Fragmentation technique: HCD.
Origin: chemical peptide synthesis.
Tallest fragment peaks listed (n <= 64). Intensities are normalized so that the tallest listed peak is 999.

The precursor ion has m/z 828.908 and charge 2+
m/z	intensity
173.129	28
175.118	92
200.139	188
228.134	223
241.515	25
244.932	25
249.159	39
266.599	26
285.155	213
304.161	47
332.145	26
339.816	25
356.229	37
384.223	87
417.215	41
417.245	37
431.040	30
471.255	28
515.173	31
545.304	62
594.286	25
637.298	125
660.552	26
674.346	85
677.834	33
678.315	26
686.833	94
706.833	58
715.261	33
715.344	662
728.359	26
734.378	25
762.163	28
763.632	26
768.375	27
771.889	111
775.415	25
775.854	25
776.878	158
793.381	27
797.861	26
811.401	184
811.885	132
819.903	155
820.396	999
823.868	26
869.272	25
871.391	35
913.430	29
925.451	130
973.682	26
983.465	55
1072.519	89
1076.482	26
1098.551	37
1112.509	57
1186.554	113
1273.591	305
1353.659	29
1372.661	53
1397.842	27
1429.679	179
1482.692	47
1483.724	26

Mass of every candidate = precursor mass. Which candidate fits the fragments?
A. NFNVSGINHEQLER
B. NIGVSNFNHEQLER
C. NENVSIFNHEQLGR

B.

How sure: near certain
Annotation: 175.118 y(1) | 200.139 a(2) | 228.134 b(2) | 285.155 b(3) | 304.161 y(2) | 356.229 a(4) | 384.223 b(4) | 417.245 y(3) | 471.255 b(5) | 545.304 y(4) | 637.298 y(10)²⁺ | 674.346 y(5) | 677.834 y(11)-H2O²⁺ | 678.315 y(11)-NH3²⁺ | 686.833 y(11)²⁺ | 706.833 y(12)-NH3²⁺ | 715.344 y(12)²⁺ | 771.889 y(13)²⁺ | 811.401 y(6) | 819.903 precursor-H2O²⁺ | 820.396 precursor-NH3²⁺ | 925.451 y(7) | 983.465 b(9) | 1072.519 y(8) | 1112.509 b(10) | 1186.554 y(9) | 1273.591 y(10) | 1353.659 b(12) | 1372.661 y(11) | 1429.679 y(12) | 1482.692 b(13)